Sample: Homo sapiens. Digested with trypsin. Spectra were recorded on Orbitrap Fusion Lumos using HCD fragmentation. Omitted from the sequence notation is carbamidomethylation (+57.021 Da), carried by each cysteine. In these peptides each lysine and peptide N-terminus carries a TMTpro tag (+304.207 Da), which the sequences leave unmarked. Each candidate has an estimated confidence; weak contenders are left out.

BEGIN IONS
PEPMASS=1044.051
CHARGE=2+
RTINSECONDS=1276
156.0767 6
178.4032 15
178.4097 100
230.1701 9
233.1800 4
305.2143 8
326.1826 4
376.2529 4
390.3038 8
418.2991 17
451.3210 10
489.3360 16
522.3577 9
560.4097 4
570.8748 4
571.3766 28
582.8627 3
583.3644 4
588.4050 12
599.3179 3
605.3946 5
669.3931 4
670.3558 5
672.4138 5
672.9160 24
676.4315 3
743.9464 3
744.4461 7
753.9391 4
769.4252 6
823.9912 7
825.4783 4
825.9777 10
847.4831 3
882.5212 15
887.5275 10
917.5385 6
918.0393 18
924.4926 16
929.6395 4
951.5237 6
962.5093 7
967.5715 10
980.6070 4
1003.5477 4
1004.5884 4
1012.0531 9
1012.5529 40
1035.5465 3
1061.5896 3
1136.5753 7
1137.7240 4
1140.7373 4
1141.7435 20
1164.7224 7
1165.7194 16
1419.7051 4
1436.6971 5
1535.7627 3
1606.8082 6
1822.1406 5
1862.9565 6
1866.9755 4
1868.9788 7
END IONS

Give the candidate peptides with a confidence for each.
- IAVGSDDSSPNAM[Oxidation]AK - 0.99

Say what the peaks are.
418.2991 = b1, 489.3360 = b2, 588.4050 = b3, 451.3210 = y1, 887.5275 = y6-CH4SO, 522.3577 = y2, 1012.0531 = precursor-CH4SO²⁺, 390.3038 = a1, 305.2143 = cleaved tag, 1136.5753 = b9, 962.5093 = b7, 951.5237 = y6, 605.3946 = y3-CH4SO, 669.3931 = y3, 560.4097 = a3, 676.4315 = y4-CH4SO, 1035.5465 = precursor-NH3²⁺, 847.4831 = b6, 1061.5896 = y8-CH4SO

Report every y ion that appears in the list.
y1, y2, y3 and y6.

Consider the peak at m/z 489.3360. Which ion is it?
m/z 489.3360 corresponds to b2, i.e. the first 2 residues (IA), charge 1+.

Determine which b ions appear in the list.
b1, b2, b3, b6, b7 and b9.

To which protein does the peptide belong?
Nucleoporin SEH1 (SEH1L, Q96EE3), residues 182 to 196.